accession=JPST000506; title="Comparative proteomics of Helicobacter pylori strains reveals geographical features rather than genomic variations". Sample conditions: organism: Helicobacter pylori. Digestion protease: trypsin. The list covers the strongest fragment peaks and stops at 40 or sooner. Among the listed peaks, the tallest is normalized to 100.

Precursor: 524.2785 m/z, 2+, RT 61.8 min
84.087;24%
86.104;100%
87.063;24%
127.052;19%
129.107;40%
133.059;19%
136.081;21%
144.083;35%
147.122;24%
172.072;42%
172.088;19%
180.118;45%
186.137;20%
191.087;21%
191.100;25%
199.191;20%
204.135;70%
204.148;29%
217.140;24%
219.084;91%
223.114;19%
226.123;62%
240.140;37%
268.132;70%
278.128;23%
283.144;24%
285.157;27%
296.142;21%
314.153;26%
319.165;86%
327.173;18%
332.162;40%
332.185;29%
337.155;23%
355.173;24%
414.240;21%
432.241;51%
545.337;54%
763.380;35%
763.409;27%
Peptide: NGLSMIIDGK
Match confidence: 99%
PTMs: none
Molecular formula: C44H78N12O15S
Calculated monoisotopic mass: 1046.5430 Da
Matched intensity: 38%
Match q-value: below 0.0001
Species: Helicobacter pylori
Observed mass: 1046.542 Da
Residues the ladder does not order: N1-G2, S4-M5, G9-K10
Fragment annotation:
mz,ion
319.165,y3
268.132,b3-NH3
204.135,y2
545.337,y5
432.241,y4
172.072,b2
332.162,LSM internal
285.157,b3
763.409,y7
314.153,LSM-H2O internal
355.173,b4-NH3
414.240,y4-H2O